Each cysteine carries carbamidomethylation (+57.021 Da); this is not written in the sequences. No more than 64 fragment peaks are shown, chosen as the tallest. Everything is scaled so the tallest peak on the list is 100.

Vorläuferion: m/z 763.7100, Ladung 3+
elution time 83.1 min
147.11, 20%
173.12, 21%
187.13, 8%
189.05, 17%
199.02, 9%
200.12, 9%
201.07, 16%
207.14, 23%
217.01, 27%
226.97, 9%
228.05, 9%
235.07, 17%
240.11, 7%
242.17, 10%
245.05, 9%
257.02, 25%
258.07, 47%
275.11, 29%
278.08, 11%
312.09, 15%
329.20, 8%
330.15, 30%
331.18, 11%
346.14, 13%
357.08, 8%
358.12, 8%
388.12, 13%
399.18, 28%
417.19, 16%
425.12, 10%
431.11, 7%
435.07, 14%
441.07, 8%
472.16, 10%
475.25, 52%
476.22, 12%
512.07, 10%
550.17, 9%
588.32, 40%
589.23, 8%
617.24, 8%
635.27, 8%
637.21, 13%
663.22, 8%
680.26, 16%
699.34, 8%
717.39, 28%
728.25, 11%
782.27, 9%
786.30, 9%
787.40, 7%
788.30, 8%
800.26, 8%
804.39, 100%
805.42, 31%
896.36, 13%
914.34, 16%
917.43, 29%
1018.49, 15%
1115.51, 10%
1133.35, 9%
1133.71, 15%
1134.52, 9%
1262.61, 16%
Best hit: FSISSDYNLEDTLSELSIQK, secure, 99%
Modifications: none | Elemental formula: C100H157N23O38 | Precursor error: +1.0 ppm | Explained intensity: 63% | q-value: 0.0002 | Precursor neutral mass: 2288.108 Da | Residues whose order the peaks leave open: F1-S2, I3-S4, S5-D6
Matched peaks:
mz,ion
147.11,y1
275.11,y2
388.12,y3
475.25,y4
588.32,y5
717.39,y6
804.39,y7
917.43,y8
1018.49,y9
1133.71,y10
1262.61,y11
235.07,b2
435.07,b4
637.21,b6
800.26,b7
914.34,b8
258.07,y2-NH3
699.34,y6-H2O
1115.51,y10-H2O
217.01,b2-H2O
330.15,b3-H2O
417.19,b4-H2O
782.27,b7-H2O
896.36,b8-H2O
207.14,a2
476.22,y4+i
589.23,y5+i
805.42,y7+i
1134.52,y10+i

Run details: Digested with trypsin. Fragmentation | HCD. MS2 resolution: low (0.5 m/z tolerance).